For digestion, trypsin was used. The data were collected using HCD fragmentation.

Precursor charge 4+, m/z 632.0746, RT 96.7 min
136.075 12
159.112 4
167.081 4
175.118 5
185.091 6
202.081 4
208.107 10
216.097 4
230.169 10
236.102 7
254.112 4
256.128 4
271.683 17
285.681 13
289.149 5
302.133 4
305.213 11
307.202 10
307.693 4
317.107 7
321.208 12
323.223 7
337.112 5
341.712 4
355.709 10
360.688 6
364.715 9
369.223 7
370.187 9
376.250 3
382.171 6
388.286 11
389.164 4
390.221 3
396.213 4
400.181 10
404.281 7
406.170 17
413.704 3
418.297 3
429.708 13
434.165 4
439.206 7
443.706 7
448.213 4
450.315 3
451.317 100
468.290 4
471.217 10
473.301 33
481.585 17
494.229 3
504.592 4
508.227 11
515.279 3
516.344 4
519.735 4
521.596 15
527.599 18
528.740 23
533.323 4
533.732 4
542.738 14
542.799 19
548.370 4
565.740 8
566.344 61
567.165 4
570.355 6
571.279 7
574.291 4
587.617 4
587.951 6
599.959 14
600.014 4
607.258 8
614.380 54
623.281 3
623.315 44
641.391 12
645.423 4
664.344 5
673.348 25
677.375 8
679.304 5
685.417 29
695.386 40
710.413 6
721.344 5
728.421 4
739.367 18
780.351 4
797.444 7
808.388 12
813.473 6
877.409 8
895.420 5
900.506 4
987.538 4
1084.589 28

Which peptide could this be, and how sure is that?
[+304.2071]-VS[+79.9663]PASSVDSNIPSSQAYK[+304.2071] 99%

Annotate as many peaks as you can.
451.317 [y(1)]; 614.380 [y(2)]; 307.693 [y(2)++]; 685.417 [y(3)]; 813.473 [y(4)]; 900.506 [y(5)]; 987.538 [y(6)]; 1084.589 [y(7)]; 542.799 [y(7)++]; 404.281 [b(1)]; 571.279 [b(2)]; 739.367 [b(4)]; 473.301 [b(2)-H3PO4]; 570.355 [b(3)-H3PO4]; 641.391 [b(4)-H3PO4]; 728.421 [b(5)-H3PO4]; 808.388 [b(5)-H2O]; 895.420 [b(6)-H2O]; 256.128 [int PAS]; 302.133 [int SVD]; 317.107 [int DSN]; 389.164 [int SSVD]; 400.181 [int PSSQ]; 471.217 [int PSSQA]; 136.075 [Imm-Y]; 305.213 [tag ion]